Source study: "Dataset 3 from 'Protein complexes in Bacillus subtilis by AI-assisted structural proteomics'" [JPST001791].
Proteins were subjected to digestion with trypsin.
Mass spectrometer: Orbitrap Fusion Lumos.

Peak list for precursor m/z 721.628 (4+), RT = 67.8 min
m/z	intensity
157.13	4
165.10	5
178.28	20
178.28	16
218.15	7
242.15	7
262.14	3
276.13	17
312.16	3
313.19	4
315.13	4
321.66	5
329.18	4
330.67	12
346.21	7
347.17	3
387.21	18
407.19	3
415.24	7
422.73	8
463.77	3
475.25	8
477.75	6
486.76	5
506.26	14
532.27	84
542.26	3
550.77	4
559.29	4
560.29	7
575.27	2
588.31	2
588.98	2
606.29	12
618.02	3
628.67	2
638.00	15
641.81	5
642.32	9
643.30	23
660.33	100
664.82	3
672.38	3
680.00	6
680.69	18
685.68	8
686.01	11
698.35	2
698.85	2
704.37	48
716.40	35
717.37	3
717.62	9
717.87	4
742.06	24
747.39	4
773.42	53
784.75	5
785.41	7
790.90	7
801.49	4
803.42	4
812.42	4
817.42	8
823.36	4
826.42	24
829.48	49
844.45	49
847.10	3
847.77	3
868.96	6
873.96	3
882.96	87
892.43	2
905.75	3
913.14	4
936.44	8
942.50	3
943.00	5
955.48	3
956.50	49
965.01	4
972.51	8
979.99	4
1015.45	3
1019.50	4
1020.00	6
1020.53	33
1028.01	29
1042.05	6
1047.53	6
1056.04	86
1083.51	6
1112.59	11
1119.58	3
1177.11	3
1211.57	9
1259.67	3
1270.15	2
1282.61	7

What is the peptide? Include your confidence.
KYDVPLLPVDSEHSAIFQALQGEQAK
P(correct): 99%

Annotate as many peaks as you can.
218.15 -> y2; 242.15 -> LQ internal; 276.13 -> FQ internal; 312.16 -> DVP internal; 313.19 -> QAL internal; 315.13 -> QGE internal; 321.66 -> y6-H2O^2+; 329.18 -> y3-NH3; 330.67 -> y6^2+; 346.21 -> y3; 347.17 -> FQA internal; 387.21 -> y7^2+; 407.19 -> b3; 415.24 -> b7^2+; 422.73 -> y8^2+; 463.77 -> b8^2+; 475.25 -> y4; 477.75 -> y9-H2O^2+; 486.76 -> y9^2+; 506.26 -> b4; 532.27 -> y5; 560.29 -> y10^2+; 588.98 -> b16^3+; 638.00 -> b17^3+; 642.32 -> y6-H2O; 643.30 -> y6-NH3; 660.33 -> y6; 680.69 -> b18^3+; 685.68 -> y19^3+; 686.01 -> y19^3+ 13C; 704.37 -> b19^3+; 716.40 -> b6; 717.37 -> prec-NH3^4+; 717.62 -> prec-NH3^4+ 13C; 717.87 -> prec-NH3^4+ 13C2; 742.06 -> b20^3+; 747.39 -> b13^2+; 773.42 -> y7; 784.75 -> b21^3+; 790.90 -> b14^2+; 801.49 -> a7; 817.42 -> b15-H2O^2+; 826.42 -> b15^2+; 829.48 -> b7; 844.45 -> y8; 873.96 -> b16-H2O^2+; 882.96 -> b16^2+; 913.14 -> b25^3+; 955.48 -> y9-NH3; 956.50 -> b17^2+; 972.51 -> y9; 1019.50 -> y19-NH3^2+; 1020.00 -> y19-NH3^2+ 13C; 1020.53 -> b18^2+; 1028.01 -> y19^2+; 1047.53 -> b19-NH3^2+; 1056.04 -> b19^2+; 1112.59 -> b20^2+; 1119.58 -> y10

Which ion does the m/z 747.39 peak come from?
Identity of m/z 747.39: b13^2+ - the first 13 residues (KYDVPLLPVDSEH), charge 2+.

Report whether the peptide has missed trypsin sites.
The sequence shows 1: after K1.